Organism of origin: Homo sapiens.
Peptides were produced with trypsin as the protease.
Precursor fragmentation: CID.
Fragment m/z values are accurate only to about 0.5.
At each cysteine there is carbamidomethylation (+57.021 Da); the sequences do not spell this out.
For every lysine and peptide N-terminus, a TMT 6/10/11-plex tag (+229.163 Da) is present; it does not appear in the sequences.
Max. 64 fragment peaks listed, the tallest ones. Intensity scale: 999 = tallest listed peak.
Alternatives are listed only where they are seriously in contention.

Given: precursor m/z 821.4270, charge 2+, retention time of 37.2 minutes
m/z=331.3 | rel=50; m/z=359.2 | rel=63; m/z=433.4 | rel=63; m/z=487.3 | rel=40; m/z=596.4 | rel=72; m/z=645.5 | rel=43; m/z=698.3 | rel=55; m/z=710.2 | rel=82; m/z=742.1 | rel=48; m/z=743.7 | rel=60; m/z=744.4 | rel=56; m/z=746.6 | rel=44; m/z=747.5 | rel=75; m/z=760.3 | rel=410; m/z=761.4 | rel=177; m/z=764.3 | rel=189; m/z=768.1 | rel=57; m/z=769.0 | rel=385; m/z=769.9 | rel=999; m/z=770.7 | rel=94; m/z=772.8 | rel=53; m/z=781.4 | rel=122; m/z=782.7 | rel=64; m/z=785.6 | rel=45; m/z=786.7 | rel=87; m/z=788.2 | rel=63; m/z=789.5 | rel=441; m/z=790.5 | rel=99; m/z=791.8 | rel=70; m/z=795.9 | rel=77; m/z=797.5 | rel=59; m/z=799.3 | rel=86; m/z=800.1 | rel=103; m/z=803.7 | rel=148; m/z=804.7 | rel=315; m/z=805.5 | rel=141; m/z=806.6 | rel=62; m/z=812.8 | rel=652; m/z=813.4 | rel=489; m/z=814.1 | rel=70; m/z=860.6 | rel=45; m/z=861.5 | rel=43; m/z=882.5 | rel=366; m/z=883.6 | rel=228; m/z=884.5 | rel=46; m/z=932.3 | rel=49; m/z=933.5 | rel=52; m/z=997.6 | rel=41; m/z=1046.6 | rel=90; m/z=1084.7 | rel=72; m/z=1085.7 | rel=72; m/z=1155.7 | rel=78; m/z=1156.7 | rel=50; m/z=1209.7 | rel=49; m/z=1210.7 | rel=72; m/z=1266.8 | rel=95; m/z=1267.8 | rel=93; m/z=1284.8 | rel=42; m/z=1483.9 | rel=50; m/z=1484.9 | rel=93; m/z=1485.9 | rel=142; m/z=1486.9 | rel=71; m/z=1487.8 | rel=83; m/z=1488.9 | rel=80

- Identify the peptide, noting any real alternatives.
  EQASDTANYGK [99%]

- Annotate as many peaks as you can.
  331.3: a1
433.4: y2
487.3: b2
596.4: y3
645.5: b4
710.2: y4
760.3: b5
761.4: b5 iso1
764.3: y5-NH3
781.4: y5
812.8: prec-H2O++
882.5: y6
883.6: y6 iso1
932.3: b7
997.6: y7
1046.6: b8
1084.7: y8
1155.7: y9
1156.7: y9 iso1
1209.7: b9
1266.8: b10 or y10-NH3

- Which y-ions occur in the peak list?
  y2, y3, y4, y5, y6, y7, y8 and y9.

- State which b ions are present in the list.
  b2, b4, b5, b7, b8 and b9.